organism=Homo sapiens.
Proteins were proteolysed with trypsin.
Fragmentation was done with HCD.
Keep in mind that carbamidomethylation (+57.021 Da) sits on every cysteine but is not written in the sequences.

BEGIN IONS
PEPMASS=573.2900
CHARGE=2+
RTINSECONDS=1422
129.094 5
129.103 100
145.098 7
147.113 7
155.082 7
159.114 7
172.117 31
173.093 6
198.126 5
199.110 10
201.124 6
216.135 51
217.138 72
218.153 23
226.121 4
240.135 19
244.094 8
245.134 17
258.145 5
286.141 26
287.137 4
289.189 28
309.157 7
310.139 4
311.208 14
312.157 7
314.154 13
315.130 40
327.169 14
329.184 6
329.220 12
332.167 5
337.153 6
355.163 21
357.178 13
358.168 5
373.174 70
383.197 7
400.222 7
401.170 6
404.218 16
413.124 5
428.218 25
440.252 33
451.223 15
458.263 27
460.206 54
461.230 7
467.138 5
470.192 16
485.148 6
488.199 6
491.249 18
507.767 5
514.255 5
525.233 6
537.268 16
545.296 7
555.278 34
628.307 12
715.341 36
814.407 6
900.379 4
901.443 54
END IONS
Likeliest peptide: MLSVSHSQEK (confidence 0.90)
Modifications: none | Molecular formula: C47H80N14O17S | Theoretical neutral mass: 1144.5547 Da | Matched intensity: 34% | Backbone bonds with an ion: 8 of 9 | Measured neutral mass: 1144.565 Da
Marked peaks: 129.103 y1-H2O, 147.113 y1, 217.138 a2, 245.134 b2, 258.145 y2-H2O, 314.154 b3-H2O, 332.167 b3, 404.218 y3, 451.223 y8^2, 491.249 y4, 507.767 y9^2, 628.307 y5, 715.341 y6, 814.407 y7, 901.443 y8